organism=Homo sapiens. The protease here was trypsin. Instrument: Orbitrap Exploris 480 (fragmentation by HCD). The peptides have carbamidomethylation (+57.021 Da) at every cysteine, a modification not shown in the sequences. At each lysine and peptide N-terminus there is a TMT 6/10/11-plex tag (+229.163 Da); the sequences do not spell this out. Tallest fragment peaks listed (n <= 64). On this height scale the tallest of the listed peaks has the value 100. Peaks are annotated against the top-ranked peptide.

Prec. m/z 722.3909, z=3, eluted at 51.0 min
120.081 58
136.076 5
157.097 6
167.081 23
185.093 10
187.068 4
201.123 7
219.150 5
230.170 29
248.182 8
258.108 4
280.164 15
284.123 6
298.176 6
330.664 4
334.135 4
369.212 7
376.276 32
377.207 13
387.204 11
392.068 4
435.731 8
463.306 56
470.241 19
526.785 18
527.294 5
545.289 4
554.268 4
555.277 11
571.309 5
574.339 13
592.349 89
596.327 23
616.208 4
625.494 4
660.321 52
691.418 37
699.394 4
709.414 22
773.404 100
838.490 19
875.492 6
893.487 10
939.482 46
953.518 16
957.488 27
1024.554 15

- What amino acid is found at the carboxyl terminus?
  It is lysine (K).

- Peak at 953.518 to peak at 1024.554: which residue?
  For a gap of 71.036, the match is alanine (A), with residue mass 71.037.

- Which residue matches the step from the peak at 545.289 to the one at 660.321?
  A gap of 115.032 fits aspartate (D), residue mass 115.027.

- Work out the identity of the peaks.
  120.081 (imm F); 157.097 (internal-PS-28); 167.081 (internal-PS-18); 185.093 (internal-PS); 201.123 (internal-SL); 230.170 (tag ion); 258.108 (internal-AAD); 280.164 (internal-LPS-18); 284.123 (internal-PAD); 298.176 (internal-LPS); 369.212 (internal-PSLA); 376.276 (y1); 377.207 (b1); 463.306 (y2); 545.289 (b3); 555.277 (internal-PSLAAD); 574.339 (y3-18); 592.349 (y3); 596.327 (y9-17(2+)); 660.321 (b4); 691.418 (y4); 773.404 (b5); 838.490 (y5); 893.487 (b7-64); 939.482 (b7-18); 953.518 (y6); 957.488 (b7); 1024.554 (y7)

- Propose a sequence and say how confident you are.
  M(ox)PADLPSLAADFVESK
Reliability: confident, 98%
Other candidates: none

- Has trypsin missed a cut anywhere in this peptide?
  No, none.

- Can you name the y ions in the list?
  y1, y2, y3, y4, y5, y6 and y7.